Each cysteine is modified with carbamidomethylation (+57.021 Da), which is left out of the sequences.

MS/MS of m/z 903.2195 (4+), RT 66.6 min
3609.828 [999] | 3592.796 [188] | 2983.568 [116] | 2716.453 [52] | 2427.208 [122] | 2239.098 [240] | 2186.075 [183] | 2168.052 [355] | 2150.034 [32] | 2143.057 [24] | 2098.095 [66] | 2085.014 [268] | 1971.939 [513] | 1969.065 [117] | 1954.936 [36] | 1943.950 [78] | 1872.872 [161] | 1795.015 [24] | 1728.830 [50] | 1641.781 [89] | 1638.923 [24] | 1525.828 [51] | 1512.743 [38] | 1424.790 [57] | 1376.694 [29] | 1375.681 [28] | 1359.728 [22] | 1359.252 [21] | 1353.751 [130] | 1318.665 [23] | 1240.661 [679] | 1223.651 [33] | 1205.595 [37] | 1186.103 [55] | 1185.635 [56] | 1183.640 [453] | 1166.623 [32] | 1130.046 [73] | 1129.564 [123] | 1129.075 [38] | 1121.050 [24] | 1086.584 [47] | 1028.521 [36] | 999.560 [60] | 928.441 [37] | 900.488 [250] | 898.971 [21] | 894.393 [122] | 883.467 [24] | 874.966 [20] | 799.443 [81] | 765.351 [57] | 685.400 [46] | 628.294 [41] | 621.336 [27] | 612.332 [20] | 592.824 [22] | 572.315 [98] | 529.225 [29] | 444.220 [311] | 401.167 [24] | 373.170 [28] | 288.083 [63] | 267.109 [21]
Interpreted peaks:
y4	444.220
y5 +K	572.315
y6 +L	685.400
y7 +N	799.443
y8 +T	900.488
y9 +V	999.560
y10 +S	1086.584
y11 +P	1183.640
y12 +G	1240.661
y13 +I	1353.751
y14 +A	1424.790
y15 +T	1525.828
y16 +I	1638.923
y18 +GV	1795.015
y20 +SS	1969.065
y21 +E	2098.095
y27	2716.453
b3 +N(+0.98)GD	288.083
b4 +I	401.167
b5 +Q	529.225
b6 +V	628.294
b7 +H	765.351
b8 +E	894.393
b11 +PLT	1205.595
b12 +L	1318.665
b13 +G	1375.681
b14 +H	1512.743
b15 +E	1641.781
b16 +S	1728.830
b18 +SG	1872.872
b19 +V	1971.939
b20 +I	2085.014
b21 +T	2186.075
b24 +AIG	2427.208
y8-NH3	883.467
y11-NH3	1166.623
y12-NH3	1223.651
b19-NH3	1954.936
b21-H2O	2168.052
b22-H2O	2239.098
a4	373.170
a19	1943.950
prec-NH3++++	898.971
prec	3609.828
internal HE	267.109
internal PSVTNL	612.332
b13 13C	1376.694
Hits:
* N(+0.98)GDIQVHEPLTLGHESSGVITAIGPSVTNLKPGDR	confident, 98%
PTMs: deamidation on N1 | Molecular formula: C155H253N45O54 | Calculated mass: 3608.8435 Da | Error: +1.5 ppm | Bonds covered: 27 of 34 | From protein: Enoyl reductase (ER) domain-containing protein (SMACR_06812, A0A8S8ZI93) | Neutral mass: 3608.849 Da | Residues the ladder does not order: N1-D3, P9-T11, P32-R35

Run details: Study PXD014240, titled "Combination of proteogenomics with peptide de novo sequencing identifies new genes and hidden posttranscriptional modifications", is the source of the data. Taxonomy: Sordaria macrospora. Sample details: strain: R19027 (wild type); genotype: wild type; genome: PRJNA391581; material: mycelium; time: 7 days; medium: BMM liquid medium; method: trypsin digestion, pH 8. Protein cleavage by trypsin.